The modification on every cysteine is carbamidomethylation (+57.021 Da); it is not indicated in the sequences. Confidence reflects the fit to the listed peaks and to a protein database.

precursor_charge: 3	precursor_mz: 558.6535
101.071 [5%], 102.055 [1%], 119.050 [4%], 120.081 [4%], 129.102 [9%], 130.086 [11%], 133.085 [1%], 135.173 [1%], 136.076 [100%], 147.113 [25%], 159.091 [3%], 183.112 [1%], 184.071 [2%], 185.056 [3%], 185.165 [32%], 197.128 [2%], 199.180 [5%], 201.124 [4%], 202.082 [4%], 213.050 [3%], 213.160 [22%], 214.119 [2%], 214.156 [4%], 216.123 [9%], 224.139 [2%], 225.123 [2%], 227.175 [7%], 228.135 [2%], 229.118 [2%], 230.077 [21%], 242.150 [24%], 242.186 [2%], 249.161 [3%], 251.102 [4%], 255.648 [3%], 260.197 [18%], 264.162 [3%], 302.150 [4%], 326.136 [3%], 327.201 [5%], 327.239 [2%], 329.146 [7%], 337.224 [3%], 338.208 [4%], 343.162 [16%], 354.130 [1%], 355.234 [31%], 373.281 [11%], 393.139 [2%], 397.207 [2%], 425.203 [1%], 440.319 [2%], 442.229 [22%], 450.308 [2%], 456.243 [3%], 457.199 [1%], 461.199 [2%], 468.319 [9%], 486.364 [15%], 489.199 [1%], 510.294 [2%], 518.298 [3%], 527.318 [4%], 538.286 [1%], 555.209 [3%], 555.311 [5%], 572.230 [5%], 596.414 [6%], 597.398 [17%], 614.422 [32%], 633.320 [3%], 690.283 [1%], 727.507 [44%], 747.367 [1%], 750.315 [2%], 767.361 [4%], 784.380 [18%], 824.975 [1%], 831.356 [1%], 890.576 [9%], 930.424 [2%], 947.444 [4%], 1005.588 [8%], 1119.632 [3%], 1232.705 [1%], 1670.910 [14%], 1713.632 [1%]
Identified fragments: 147.113 (y1), 260.197 (y2), 373.281 (y3), 486.364 (y4), 614.422 (y5), 727.507 (y6), 890.576 (y7), 1005.588 (y8), 1119.632 (y9), 213.160 (b2), 327.201 (b3), 442.229 (b4), 555.311 (b5), 784.380 (b7), 947.444 (b8), 129.102 (y1-H2O), 130.086 (y1-NH3), 242.186 (y2-H2O), 597.398 (y5-NH3), 425.203 (b4-NH3), 538.286 (b5-NH3), 767.361 (b7-NH3), 930.424 (b8-NH3), 185.165 (a2), 527.318 (a5), 199.180 (internal-LI-CO), 201.124 (internal-DL-CO), 202.082 (internal-ND-CO), 214.119 (internal-VN), 214.156 (internal-IQ-CO), 227.175 (internal-LI), 228.135 (internal-LN), 229.118 (internal-DL), 230.077 (internal-ND), 242.150 (internal-IQ), 329.146 (internal-VND), 343.162 (internal-NDL), 355.234 (internal-IQL), 393.139 (internal-NDY), 468.319 (internal-IQLI), 518.298 (internal-YIQL), 101.071 (immonium Q), 136.076 (immonium Y)
Potential peptides:
1) IVNDLNDYIQLIIK (0.99)
Modifications: none; Theoretical neutral mass: 1672.9400 Da; Explained intensity: 83%; Backbone bonds with an ion: 12 of 13; Protein: Apolipoprotein B-100 (apoba, A0A8N7T7N7); Residues: 2362-2375; Species: Danio rerio; Neutral mass: 1672.939 Da

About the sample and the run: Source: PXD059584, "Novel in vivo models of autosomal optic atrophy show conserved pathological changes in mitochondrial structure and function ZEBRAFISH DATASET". organism=Danio rerio. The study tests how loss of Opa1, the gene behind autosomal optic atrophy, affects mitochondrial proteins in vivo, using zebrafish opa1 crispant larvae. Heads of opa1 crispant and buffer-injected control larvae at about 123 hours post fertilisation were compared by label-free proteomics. Conditions of this sample: material: larval heads. Digestion: trypsin. Source instrument: Q Exactive. The peak lists were processed by MaxQuant, which moves fragments of known charge to their 1+ m/z.